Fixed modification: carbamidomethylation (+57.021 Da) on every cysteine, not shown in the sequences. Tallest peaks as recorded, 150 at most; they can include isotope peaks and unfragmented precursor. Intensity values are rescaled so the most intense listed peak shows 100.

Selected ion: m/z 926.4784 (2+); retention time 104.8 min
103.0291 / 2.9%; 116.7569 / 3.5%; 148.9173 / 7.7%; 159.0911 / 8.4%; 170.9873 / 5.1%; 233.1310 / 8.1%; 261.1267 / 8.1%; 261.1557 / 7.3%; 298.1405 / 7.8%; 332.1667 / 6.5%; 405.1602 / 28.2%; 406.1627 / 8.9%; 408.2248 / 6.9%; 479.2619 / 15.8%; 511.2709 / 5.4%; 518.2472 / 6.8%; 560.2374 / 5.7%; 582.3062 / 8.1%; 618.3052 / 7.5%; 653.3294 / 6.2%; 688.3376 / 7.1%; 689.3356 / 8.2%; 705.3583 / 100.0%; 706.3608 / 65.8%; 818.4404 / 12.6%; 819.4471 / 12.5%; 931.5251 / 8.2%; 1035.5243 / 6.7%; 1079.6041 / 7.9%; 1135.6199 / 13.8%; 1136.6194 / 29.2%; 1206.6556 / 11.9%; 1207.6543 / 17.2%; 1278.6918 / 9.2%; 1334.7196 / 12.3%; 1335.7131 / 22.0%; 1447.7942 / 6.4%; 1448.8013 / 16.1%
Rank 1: WAM[+15.9949]LGAAGFIIPEAFNK - confident
Mods: oxidation on M3
Calculated monoisotopic mass: 1850.9389 Da
Precursor error: +1.8 ppm
Bonds covered: 10 of 16
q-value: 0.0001
Residues whose order the peaks leave open: W1-M3, G5-A6, G8-F9, P12-E13, N16-K17
Identified fragments:
159.09	W immonium
233.13	int. M[+15.9949]L-CO
261.13	int. M[+15.9949]L
261.16	y2
298.14	int. PEA
332.17	int. AM[+15.9949]L
405.16	b3
406.16	b3 iso1
408.22	y3
479.26	y4
511.27	b5-CH4SO
518.25	b4
582.31	b6-CH4SO
688.34	y6-NH3
705.36	y6
706.36	y6 iso1
818.44	y7
819.45	y7 iso1
931.53	y8
1135.62	y10
1206.66	y11
1207.65	y11 iso1
1334.72	y13
1447.79	y14

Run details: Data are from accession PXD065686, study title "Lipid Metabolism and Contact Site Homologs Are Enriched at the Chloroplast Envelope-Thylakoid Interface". Sample origin: Lathyrus oleraceus. The sample: material: chloroplast membrane fraction; extract: sucrose gradient membrane fraction, in-gel tryptic digest. The protease here was trypsin. The spectra were recorded on Orbitrap Eclipse.